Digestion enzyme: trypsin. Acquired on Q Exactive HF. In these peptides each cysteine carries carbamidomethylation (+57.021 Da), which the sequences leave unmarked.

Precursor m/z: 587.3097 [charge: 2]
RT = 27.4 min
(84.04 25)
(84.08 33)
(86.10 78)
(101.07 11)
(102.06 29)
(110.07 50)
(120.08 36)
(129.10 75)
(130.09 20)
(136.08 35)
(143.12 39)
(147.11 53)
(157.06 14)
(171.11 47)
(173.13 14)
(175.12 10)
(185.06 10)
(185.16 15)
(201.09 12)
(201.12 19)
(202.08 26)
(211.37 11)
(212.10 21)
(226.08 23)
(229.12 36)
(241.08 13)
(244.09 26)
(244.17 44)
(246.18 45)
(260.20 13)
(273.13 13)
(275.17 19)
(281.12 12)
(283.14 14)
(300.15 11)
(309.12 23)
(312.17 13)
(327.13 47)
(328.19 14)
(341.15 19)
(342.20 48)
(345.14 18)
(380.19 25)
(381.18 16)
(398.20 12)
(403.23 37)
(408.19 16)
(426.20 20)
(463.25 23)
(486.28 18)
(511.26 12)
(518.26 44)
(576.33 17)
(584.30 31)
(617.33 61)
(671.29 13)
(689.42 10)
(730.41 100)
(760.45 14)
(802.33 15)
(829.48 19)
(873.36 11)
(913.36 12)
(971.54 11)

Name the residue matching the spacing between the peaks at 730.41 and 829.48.
The spacing of 99.07 matches valine (V), whose residue mass is 99.07.

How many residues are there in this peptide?
12 residues in total.

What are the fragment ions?
730.41 → y8
86.10 → imm(L/I)
129.10 → y1-18
617.33 → y7
147.11 → y1
327.13 → b3-18
518.26 → y6
403.23 → y5
84.08 → imm(K-17)
102.06 → a1
244.09 → b2
84.04 → imm(E-18)
226.08 → b2-18
426.20 → b4-18
130.09 → y1-17
201.12 → y2-17
275.17 → y3
829.48 → y9
345.14 → b3
328.19 → internal-IVD

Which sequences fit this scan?
ENTVIVDGAGAK, 99%

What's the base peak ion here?
The signal at m/z 730.41 corresponds to y8, namely the last 8 residues (IVDGAGAK), charge 1+.

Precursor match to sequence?
+1.0 ppm, based on a calculated m/z of 587.3091.